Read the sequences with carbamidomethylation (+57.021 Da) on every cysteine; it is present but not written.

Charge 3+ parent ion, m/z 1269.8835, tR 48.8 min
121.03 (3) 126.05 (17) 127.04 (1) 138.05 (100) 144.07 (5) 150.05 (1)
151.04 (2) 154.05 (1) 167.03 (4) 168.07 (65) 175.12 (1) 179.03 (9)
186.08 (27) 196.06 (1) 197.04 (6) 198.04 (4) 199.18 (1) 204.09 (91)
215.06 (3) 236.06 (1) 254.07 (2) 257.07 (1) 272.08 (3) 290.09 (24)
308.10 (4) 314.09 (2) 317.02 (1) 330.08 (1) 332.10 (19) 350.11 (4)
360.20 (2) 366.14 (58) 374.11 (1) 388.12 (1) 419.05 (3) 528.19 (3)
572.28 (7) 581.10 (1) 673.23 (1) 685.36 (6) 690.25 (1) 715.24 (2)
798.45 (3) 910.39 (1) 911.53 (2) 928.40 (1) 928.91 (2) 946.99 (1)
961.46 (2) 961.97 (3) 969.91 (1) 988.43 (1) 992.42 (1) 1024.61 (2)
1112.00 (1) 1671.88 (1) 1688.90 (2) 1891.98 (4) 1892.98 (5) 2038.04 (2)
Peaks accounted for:
m/z 138.05: HexNAc fragment
m/z 144.07: HexNAc fragment
m/z 168.07: HexNAc-2H2O
m/z 175.12: y1
m/z 186.08: HexNAc-H2O
m/z 204.09: HexNAc
m/z 290.09: NeuGc-H2O
m/z 308.10: NeuGc
m/z 360.20: y3
m/z 366.14: HexHexNAc
m/z 528.19: Hex2HexNAc
m/z 572.28: y5
m/z 685.36: y6
m/z 798.45: y7
m/z 911.53: y8
m/z 1024.61: y9
m/z 1688.90: Y0
m/z 1891.98: Y1
m/z 1892.98: Y1 M+1
m/z 2038.04: Y1+Fuc
What it could be:
1. YTGN[+2116.7564]ASALLILPDQGR at M+2 - fairly confident
Modifications: an N-glycan of composition HexNAc5Hex4Fuc1NeuGc1 on N4 | Chemical formula: C155H253N27O82 | Calculated monoisotopic mass: 3804.6457 Da | Explained intensity: 78% | Cleavages seen: 7 of 15 | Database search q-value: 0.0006 | From protein: Serine protease inhibitor A3K (Serpina3k, P07759) | Protein positions: 267-282 | Taxon: Mus musculus | Precursor neutral mass: 3806.629 Da (M+2 peak) | Order taken from the database: Y1-A7, P12-D13, Q14-G15

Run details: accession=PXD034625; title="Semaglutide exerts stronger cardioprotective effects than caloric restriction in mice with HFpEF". The sample derives from Mus musculus. Proteins from plasma digested with trypsin, peptides fractionated offline (Dionex Ultimate 3000), separated by Easy-nLC 1200 and measured on Orbitrap Exploris 480 or Q Exactive HF; DDA library runs, DIA for samples. The sample: material: blood plasma. Peptides were produced with trypsin as the protease. Dissociation method: HCD.